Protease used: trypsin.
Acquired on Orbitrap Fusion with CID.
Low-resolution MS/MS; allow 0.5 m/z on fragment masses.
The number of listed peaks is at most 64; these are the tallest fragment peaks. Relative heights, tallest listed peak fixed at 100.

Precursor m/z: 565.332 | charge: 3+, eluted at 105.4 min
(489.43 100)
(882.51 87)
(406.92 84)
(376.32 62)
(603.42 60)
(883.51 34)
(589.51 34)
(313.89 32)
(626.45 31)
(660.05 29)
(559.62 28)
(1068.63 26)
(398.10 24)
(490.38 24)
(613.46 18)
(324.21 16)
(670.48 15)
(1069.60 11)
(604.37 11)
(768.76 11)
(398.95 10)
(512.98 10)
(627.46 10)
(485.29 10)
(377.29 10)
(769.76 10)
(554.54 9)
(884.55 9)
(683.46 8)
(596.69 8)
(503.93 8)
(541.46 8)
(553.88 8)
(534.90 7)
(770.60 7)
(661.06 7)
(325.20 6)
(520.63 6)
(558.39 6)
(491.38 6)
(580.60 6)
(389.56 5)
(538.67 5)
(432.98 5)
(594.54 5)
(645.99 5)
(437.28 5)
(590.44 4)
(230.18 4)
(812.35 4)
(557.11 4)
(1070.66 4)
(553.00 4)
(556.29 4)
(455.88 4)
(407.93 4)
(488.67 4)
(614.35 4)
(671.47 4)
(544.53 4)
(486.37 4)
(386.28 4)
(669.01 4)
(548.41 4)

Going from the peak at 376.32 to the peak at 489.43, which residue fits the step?
Spacing 113.11 -> leucine or isoleucine (L/I), residue mass 113.08.

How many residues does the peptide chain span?
It contains 11 residues.

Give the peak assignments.
ion	m/z
y3^2	313.89
y1	376.32
y1+i	377.29
b2	386.28
y4^2	406.92
b3	485.29
b3+i	486.37
y2	489.43
y2+i	490.38
y6^2	512.98
b8^2	534.90
y7^2	541.46
precursor-H2O^3	559.62
b9^2	603.42
b4	613.46
b4+i	614.35
y3	626.45
y3+i	627.46
b10^2	660.05
b5	670.48
b5+i	671.47
y10^2	683.46
b7	882.51
b7+i	883.51
b8	1068.63
b8+i	1069.60

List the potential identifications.
[TMT6plex]-VGVQGPDWHLK[TMT6plex] (confident, 99%)

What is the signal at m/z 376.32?
The signal at m/z 376.32 corresponds to y1, namely the last residue (K), charge 1+.

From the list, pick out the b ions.
b2, b3, b4, b5, b7, b8, b9 and b10.

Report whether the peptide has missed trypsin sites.
It has none.

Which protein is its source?
Neuroblast differentiation-associated protein AHNAK (AHNAK, Q09666), residues 2627 to 2637.